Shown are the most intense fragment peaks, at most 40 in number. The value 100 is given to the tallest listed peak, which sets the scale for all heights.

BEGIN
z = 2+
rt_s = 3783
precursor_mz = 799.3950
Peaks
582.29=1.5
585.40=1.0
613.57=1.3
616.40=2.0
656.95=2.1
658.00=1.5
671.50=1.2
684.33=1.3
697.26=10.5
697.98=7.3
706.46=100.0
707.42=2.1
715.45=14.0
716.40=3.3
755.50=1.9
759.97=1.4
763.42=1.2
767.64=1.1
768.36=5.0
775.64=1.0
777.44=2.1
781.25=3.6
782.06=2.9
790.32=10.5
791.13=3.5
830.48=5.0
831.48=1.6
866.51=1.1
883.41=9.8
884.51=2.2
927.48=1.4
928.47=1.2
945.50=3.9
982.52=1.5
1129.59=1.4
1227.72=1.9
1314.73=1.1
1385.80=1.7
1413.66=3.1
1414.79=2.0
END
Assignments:
y5 616.40
y6 715.45
y7 830.48
y8 945.50
y11 2+ 656.95
y12 2+ 706.46
b7 768.36
b8 883.41
b9 982.52
b10 1129.59
b13 1413.66
y12-H2O 2+ or y6-H2O 697.26
parent-H2O 2+ 790.32
y6 iso1 716.40
y7 iso1 831.48
b8 iso1 884.51
b13 iso1 1414.79
What it could be:
1. ADVSNR[Label:13C(6)15N(4)]DDVFNAVR[Label:13C(6)15N(4)] | 99%
Formula: C53[13C]12H104N14[15N]8O24
Calculated mass: 1596.7759 Da
Error: -0.3 ppm
Explained intensity: 80%
Neutral mass: 1596.775 Da
Order not fixed by the main ion series: A1-D2, S4-R6, N11-V13

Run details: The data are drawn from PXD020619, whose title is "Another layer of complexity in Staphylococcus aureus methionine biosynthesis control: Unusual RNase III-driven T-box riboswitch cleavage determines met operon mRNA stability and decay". Taxon: Staphylococcus aureus subsp. aureus str. Newman. The digest was prepared with trypsin. The data were collected using CID fragmentation. Fragments were measured at unit resolution, so match them within 0.5 m/z.